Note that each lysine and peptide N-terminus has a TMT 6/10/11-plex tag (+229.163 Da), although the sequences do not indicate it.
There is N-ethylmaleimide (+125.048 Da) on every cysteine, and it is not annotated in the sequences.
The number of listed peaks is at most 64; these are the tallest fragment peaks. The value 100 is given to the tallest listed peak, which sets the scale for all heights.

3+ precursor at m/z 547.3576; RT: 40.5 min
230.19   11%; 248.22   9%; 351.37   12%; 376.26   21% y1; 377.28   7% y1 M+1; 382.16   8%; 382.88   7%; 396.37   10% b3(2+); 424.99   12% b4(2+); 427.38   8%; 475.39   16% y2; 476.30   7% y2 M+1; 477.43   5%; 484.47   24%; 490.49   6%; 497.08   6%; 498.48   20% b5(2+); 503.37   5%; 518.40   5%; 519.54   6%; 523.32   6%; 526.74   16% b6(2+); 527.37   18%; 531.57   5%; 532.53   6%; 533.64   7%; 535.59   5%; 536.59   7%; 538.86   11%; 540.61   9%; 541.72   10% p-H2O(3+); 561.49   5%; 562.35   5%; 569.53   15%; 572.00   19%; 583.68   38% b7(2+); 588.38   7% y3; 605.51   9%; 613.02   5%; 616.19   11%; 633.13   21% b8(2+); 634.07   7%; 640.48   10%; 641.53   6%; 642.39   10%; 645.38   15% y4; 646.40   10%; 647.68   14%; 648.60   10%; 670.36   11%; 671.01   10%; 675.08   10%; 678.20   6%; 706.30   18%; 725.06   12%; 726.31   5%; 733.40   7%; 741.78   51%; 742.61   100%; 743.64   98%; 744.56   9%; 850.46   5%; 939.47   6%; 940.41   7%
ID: KGFGFGLVK (prob. 0.98)
Chemical formula: C71[13C]12H133N14[15N]3O16
Calculated monoisotopic mass: 1639.0430 Da
Intensity explained: 23%
Cleavages seen: 6 of 8
Protein: Non-selective voltage-gated ion channel VDAC2 (Vdac2, Q60930)
Protein's organism: Mus musculus
Neutral mass: 1639.051 Da

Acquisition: organism=Mus musculus. Cleaved with trypsin. Instrument: LTQ Orbitrap Velos, CID. Fragment m/z values are accurate only to about 0.5.